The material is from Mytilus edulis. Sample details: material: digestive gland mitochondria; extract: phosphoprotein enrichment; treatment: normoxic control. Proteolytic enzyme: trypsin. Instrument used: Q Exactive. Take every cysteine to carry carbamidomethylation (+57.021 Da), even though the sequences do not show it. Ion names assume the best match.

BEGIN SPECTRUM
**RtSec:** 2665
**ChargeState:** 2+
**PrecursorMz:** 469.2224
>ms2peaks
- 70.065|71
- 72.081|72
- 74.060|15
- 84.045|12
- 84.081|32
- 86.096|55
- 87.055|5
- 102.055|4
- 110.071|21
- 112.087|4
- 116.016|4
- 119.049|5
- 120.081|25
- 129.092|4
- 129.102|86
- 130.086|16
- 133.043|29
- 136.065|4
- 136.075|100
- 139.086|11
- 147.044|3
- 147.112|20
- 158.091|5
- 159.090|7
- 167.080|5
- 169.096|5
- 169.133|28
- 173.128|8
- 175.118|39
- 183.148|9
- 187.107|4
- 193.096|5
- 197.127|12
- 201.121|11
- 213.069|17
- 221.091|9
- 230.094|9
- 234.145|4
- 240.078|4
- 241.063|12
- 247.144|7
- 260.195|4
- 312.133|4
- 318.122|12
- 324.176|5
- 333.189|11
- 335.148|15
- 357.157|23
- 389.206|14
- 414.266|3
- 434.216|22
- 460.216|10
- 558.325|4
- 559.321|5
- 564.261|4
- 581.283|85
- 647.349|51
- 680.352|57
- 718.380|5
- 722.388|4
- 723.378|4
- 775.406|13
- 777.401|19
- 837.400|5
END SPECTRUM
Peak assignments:
175.12 → y1
335.15 → y2
434.22 → y3
581.28 → y4
680.35 → y5
777.40 → y6
389.21 → y6^2+
357.16 → b3
158.09 → y1-NH3
318.12 → y2-NH3
564.26 → y4-NH3
240.08 → b2-H2O
133.04 → a1
230.09 → a2
460.22 → p-H2O^2+
169.13 → int(PV-CO)
197.13 → int(PV)
247.14 → int(VF)
70.07 → P immonium
72.08 → V immonium
112.09 → R-NH3 immonium
120.08 → F immonium
Peptide: CPVFVCR (very strong)
Chemical formula: C40H64N12O10S2
Error: -0.8 ppm
Intensity explained: 48%
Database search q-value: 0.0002
Order not fixed by the main ion series: none